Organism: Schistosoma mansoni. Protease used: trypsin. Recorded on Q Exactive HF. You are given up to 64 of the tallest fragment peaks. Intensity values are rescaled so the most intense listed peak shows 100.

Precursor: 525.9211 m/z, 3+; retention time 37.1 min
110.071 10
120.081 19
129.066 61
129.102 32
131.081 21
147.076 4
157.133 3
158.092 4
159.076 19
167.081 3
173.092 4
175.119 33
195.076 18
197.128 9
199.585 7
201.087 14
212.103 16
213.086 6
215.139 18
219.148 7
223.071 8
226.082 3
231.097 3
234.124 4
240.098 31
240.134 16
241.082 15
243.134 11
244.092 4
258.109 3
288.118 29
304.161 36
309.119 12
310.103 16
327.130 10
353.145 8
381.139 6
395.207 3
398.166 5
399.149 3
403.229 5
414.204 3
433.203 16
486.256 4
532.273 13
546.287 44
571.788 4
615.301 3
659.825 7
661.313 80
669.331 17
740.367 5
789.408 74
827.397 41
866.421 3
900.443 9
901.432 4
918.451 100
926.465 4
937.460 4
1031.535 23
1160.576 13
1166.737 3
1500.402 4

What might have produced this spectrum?
EQSAEIEKDLEER (99%)

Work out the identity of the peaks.
  131.081 SA-CO internal
  158.092 y1-NH3
  159.076 SA internal
  173.092 AE-CO internal
  175.119 y1
  201.087 AE internal
  215.139 EI-CO internal
  240.098 b2-H2O
  241.082 b2-NH3
  243.134 EI internal
  258.109 b2
  288.118 SAE internal
  304.161 y2
  327.130 b3-H2O
  395.207 y6^2+
  398.166 b4-H2O
  399.149 b4-NH3
  433.203 y3
  486.256 IEKD internal
  546.287 y4
  571.788 y9-H2O^2+
  659.825 y11^2+
  661.313 y5
  789.408 y6
  900.443 y7-H2O
  901.432 y7-NH3
  918.451 y7
  1031.535 y8
  1160.576 y9

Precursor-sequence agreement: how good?
Referenced to the computed m/z of 525.9214, the error is -0.6 ppm.

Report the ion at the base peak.
That's y7 at m/z 918.451, in other words the last 7 residues (EKDLEER), charge 1+.

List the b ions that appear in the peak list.
b2.

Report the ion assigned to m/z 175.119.
The peak at m/z 175.119 is y1: the last residue (R), charge 1+.